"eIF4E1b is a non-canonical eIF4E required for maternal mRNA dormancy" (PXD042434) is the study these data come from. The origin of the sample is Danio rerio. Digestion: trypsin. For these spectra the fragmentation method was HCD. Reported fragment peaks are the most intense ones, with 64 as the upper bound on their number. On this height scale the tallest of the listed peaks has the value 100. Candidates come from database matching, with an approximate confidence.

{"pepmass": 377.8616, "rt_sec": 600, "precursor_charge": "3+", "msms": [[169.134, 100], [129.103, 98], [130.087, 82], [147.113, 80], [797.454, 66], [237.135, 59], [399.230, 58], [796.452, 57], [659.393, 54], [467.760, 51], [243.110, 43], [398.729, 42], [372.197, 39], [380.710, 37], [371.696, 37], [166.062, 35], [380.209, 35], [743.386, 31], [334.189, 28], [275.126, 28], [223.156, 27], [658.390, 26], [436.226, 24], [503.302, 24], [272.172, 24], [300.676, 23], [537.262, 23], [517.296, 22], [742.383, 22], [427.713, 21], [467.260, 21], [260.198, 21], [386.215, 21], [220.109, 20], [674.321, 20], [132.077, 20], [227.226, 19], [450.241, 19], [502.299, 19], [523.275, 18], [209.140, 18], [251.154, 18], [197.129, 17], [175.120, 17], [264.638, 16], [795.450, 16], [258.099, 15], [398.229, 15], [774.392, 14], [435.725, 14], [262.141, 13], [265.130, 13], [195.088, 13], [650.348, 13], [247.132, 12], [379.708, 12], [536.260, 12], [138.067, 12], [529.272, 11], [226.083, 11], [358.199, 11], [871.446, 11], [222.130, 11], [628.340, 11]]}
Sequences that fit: {"HLAATDHNPR": "90%"}
Molecular formula: C47H74N18O15 | Calculated mass: 1130.5581 Da | Precursor error: +4.3 ppm | Matched intensity: 8% | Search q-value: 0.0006 | Protein's organism: Danio rerio | Neutral mass: 1130.563 Da | Residues whose order the peaks leave open: H1-L2, A3-D6
Ions assigned: 175.120 = y1 +R | 272.172 = y2 +P | 386.215 = y3 +N | 523.275 = y4 +H | 262.141 = y4++ | 251.154 = b2 +HL | 223.156 = a2